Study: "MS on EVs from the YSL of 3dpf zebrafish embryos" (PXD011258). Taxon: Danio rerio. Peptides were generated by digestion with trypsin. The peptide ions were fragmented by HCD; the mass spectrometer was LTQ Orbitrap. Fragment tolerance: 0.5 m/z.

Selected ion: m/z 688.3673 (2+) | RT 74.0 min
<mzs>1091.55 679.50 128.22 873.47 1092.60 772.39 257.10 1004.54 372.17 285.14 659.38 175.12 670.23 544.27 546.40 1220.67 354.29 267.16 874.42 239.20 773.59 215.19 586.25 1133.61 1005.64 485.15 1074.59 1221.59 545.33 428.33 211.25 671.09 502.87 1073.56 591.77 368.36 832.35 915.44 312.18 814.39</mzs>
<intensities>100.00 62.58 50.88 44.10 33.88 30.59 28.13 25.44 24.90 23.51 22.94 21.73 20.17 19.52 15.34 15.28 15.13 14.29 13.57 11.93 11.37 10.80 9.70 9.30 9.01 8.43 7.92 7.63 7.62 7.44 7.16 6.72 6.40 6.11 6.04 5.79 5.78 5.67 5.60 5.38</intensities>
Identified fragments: 175.12 (y1), 544.27 (y4), 659.38 (y5), 772.39 (y6), 873.47 (y7), 1004.54 (y8), 502.87 (y8^2), 1091.55 (y9), 546.40 (y9^2), 1220.67 (y10), 285.14 (b2), 372.17 (b3), 832.35 (b7), 428.33 (y7-18^2), 1074.59 (y9-17), 267.16 (b2-18), 354.29 (b3-18), 485.15 (b4-18), 586.25 (b5-18), 814.39 (b7-18), 128.22 (a1), 257.10 (a2), 679.50 (prec-18^2), 545.33 (y4 13C), 874.42 (y7 13C), 1005.64 (y8 13C), 1092.60 (y9 13C), 1221.59 (y10 13C)
Assignment: [+42.0106]-LESMTLDQLKR - 80% or other - 20%
Precursor neutral mass: 1374.720 Da